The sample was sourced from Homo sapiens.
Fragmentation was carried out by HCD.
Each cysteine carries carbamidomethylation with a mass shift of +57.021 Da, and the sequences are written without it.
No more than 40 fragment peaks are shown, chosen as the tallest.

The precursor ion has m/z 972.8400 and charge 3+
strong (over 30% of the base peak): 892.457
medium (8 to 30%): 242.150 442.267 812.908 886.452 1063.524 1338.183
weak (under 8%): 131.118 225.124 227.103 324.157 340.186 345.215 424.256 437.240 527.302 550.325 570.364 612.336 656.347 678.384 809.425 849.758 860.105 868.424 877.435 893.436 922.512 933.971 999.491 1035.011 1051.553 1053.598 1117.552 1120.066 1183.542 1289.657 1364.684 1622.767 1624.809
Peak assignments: 345.215 [y3], 442.267 [y4], 570.364 [y5], 1053.598 [y9], 527.302 [y9++], 656.347 [y11++], 1624.809 [y14], 812.908 [y14++], 877.435 [y15++], 933.971 [y16++], 999.491 [y17++], 1035.011 [y18++], 1063.524 [y19++], 1120.066 [y20++], 1289.657 [y23++], 860.105 [y23+++], 1338.183 [y24++], 892.457 [y24+++], 242.150 [b2], 678.384 [b6], 424.256 [y4-H2O], 868.424 [y15-H2O++], 225.124 [b2-NH3], 324.157 [int(PPE)], 340.186 [int(PEL)], 437.240 [int(PPEL)], 550.325 [int(PPELI)], 612.336 [int(PKEEK)]
ID: LQPPELIGAMLEPTDEEPKEEKPPTK
P(correct): 0.99
PTMs: none
Elemental formula: C129H210N30O44S
Theoretical neutral mass: 2915.4838 Da
Error: +4.9 ppm
Share of listed intensity explained: 83%
Bond coverage: 14 of 25
Organism: Homo sapiens
Measured neutral mass: 2915.498 Da